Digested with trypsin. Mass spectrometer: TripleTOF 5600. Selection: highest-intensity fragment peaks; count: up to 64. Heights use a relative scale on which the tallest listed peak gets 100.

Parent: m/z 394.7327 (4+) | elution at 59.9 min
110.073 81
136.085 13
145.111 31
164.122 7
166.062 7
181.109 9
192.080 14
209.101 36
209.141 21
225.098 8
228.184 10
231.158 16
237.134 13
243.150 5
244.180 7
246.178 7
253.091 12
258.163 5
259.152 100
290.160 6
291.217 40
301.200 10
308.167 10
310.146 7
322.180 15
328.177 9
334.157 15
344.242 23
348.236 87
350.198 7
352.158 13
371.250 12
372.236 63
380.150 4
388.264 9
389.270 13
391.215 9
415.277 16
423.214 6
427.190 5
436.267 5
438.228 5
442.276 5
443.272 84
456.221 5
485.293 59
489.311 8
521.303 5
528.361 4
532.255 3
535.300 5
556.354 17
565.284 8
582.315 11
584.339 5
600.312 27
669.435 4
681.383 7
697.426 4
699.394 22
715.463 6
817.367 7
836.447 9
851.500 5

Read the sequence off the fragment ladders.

Precursor neutral mass is 1574.902 Da (m/z 394.7327, charge state 4+).

In the y series, reading runs from the C-terminus and begins at water plus a proton (19.018):
y1 291.217: +272.199 = K(+144.10)
y2 348.236: +57.019 = G
y3 485.293: +137.057 = H
y4 600.312: +115.019 = D
y5 699.394: +99.082 = V
y6 836.447: +137.053 = H
Intact peptide (MH+) less the final y ion: 739.46 = an unassigned stretch

With a proton (1.007) as the starting point, the b ladder from the N-terminus reads:
b1 259.152: +258.145 = N with the terminal +144.10
b2 372.236: +113.084 = L/I
b3 443.272: +71.036 = A
b4 556.354: +113.082 = L/I
b5 669.435: +113.081 = L/I

Given the precursor mass, the b ion at 669.435 and the y ion at 836.447 break bonds that are 71.03 apart: A

The peptide [iTRAQ4plex]-NIAIIAHVDHGK[iTRAQ4plex] is the match, with a theoretical mass of 1574.914 Da. The masses do not tell L from I, so that choice is not read from the ladders.

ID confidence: very strong, 99%
Marked peaks:
291.217 y1
348.236 y2
485.293 y3
243.150 y3^2
600.312 y4
699.394 y5
350.198 y5^2
836.447 y6
259.152 b1
372.236 b2
443.272 b3
556.354 b4
669.435 b5
582.315 y4-H2O
681.383 y5-H2O
231.158 a1
344.242 a2
415.277 a3
528.361 a4
181.109 int. AH-CO
209.101 int. AH
209.141 int. HV-CO
225.098 int. DH-CO
237.134 int. HV
253.091 int. DH
352.158 int. HVD
110.073 immonium H
145.111 intact tag